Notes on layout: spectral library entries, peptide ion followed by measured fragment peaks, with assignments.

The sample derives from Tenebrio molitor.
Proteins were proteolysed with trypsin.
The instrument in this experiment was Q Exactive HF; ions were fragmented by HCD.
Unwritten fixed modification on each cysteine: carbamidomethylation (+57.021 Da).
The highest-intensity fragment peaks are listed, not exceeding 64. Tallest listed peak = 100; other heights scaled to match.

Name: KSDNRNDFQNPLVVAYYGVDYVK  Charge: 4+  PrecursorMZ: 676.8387
110.072 7
119.049 6
119.082 16
120.081 31 immonium F
129.102 18 y1-H2O+
130.087 7 y1-NH3+
136.076 100 immonium Y
143.118 7
147.113 15 y1+
173.129 16
175.119 12
183.149 11 int. PL-CO
195.076 7
199.108 6 b2-NH3+
199.180 7
201.124 8
211.144 12 int. PL
212.103 6 int. NP
228.134 6
230.114 24
233.128 8
246.181 7 y2+
261.123 10
272.124 6 int. GVD
287.135 18
299.138 8
310.213 6 int. PLV
362.171 12
407.188 8 b10+++
409.242 7 y3+
422.205 7
435.188 12 int. YGVD
513.266 19
524.273 10 y4+
553.252 13 b9++
598.249 6
601.765 10 b10-NH3++
610.277 92 b10++
648.333 6
654.331 11
658.319 9
658.805 19 b11++
680.363 39 y6+
700.348 6
700.852 6
701.348 17
706.833 6 b12-NH3++
715.345 45 b6+
742.374 6
750.878 8
756.369 6 b13-NH3++
756.873 7 b13-NH3++ 13C
764.880 43 b13++
777.398 6
814.419 12 b14++
843.425 32 y7+
849.934 8 b15++
901.482 24
922.473 6
1006.489 22 y8+
1077.527 17 y9+
1121.571 12 y19-H2O++
1122.567 14
1176.589 10 y10+
How sure: 0.99

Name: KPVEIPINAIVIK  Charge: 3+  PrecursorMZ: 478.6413
110.071 17
115.087 14
120.081 51
129.102 49 y1-H2O+
130.065 10
130.086 22 y1-NH3+
136.076 35
143.082 7
143.118 17
147.113 34 y1+
157.097 6
157.134 6
159.092 11
173.129 6
175.120 20
177.102 6
183.113 7
183.149 16
185.165 23
186.087 9
197.128 8
199.181 29
200.139 8
200.829 27
201.123 31
213.160 14
226.155 6 b2+
227.175 16
242.150 6
244.166 6
251.151 6
260.197 17 y2+
279.170 15
288.203 6
296.197 11
299.172 28 int. INA
325.186 6 int. PIN
326.171 9 int. PVE
359.267 12 y3+
398.241 16 int. NAIV
436.254 7 b4-H2O+
439.257 6 int. PVEI
454.267 14 b4+
472.350 8 y4+
501.323 8
527.356 12
539.353 8 a5+
543.384 7 y5+
549.339 8 b5-H2O+
567.350 100 b5+
614.349 8
615.354 12
657.431 33 y6+
664.400 6 b6+
670.330 12
703.388 6
728.433 6
729.445 6
730.362 9
742.479 14
763.442 8
769.394 6
777.487 6 b7+
876.529 6
How sure: 0.99

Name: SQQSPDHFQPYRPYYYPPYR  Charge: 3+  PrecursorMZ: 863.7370
129.102 10
133.043 7
147.113 11
175.119 21 y1+
181.060 16
188.102 9 a2+
198.087 11 b2-H2O+
199.071 15 b2-NH3+
216.098 86 b2+
233.125 9
307.143 29
327.129 10 b3-NH3+
344.156 22 b3+
378.183 10
431.188 12 b4+
479.228 12
515.260 11 y4-NH3+
532.288 12 y4+
580.276 13
625.262 6 b6-H2O+
649.648 9
657.766 6
661.814 9
666.769 7
720.342 13
749.354 12 y17+++
767.877 48 y11++
780.349 10
780.695 8
786.033 9
786.365 27
823.396 12 y12-NH3++
829.051 13
831.907 21 y12++
840.379 8
846.061 8
846.385 15
851.279 12
855.354 8
855.856 9
857.732 6 precursor-H2O+++
858.069 15 precursor-H2O+++ 13C
877.435 8
905.440 32 y13++
973.972 84 y14++
1031.482 12 y15++
1035.357 6
1055.453 8 b9+
1071.502 9 y16-NH3++
1080.010 100 y16++
1118.530 24 y8+
1120.493 7
1123.530 55 y17++
1148.453 13
1170.543 7
1178.566 10
1179.049 27 y18-NH3++
1187.564 35 y18++
1249.490 9
1350.547 8
1393.579 9
1421.581 17
1517.714 7 y11-NH3+
1581.620 7
How sure: 0.99

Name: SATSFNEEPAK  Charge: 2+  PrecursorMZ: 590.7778
110.072 13
117.066 15
120.081 20 immonium F
129.103 100 y1-H2O+
130.087 30 y1-NH3+
131.082 32 a2+
133.044 8
136.076 69
147.113 54 y1+
155.082 10
157.134 67
158.093 8
159.077 25 b2+
171.077 8
173.092 14
175.120 27
178.054 10
185.129 26
189.088 7
199.072 8
200.104 15
201.087 16
217.083 9
226.118 14
228.099 13
228.135 9
240.135 12
244.130 13
244.165 10
258.145 13
261.156 42
265.120 9
293.114 12
310.177 16
312.155 14
315.203 43 y3+
328.199 8
332.161 17
348.194 9
374.240 13
388.254 9
445.248 9
461.270 11
497.765 23
510.266 9
554.303 9
572.305 39
574.326 26
575.321 8
687.331 19 y6+
702.421 22
720.352 7
731.428 9
767.399 13
813.445 7
831.463 22
833.462 8
834.398 19 y7+
881.449 10
895.426 8
921.439 19 y8+
933.524 23
994.521 28
1022.475 12 y9+
How sure: 0.99

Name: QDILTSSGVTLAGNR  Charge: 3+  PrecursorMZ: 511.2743
110.072 7
120.081 21
129.102 14
130.086 4
136.076 11
143.118 6
147.113 6
158.093 3 y1-NH3+
159.091 6
171.113 3
173.128 2
175.119 16 y1+
176.020 3
177.102 3
183.113 2
183.149 3
185.091 2
187.144 18
197.129 3
201.124 6
213.087 5
215.139 9
221.128 100
226.082 3 b2-H2O+
233.165 6
240.135 3
244.092 5 b2+
249.123 70
249.154 3
276.134 2
326.170 3
329.680 20
333.188 4
339.166 3 b3-H2O+
346.183 24 y3+
355.179 3
357.175 6 b3+
362.206 3
386.221 2
386.721 3
400.193 4 y4-NH3+
417.220 51 y4+
446.272 47
452.248 3 b4-H2O+
453.240 3 b4-NH3+
470.257 4 b4+
476.282 5
530.306 22 y5+
534.230 3
554.283 3 b5-NH3+
561.299 12
575.347 4
614.316 3
625.317 3
631.353 34 y6+
640.338 2 b6-H2O+
641.329 4
658.352 95
745.385 3
766.367 3
771.436 30
784.383 6 b8-H2O+
802.393 4 b8+
850.474 3
How sure: 0.99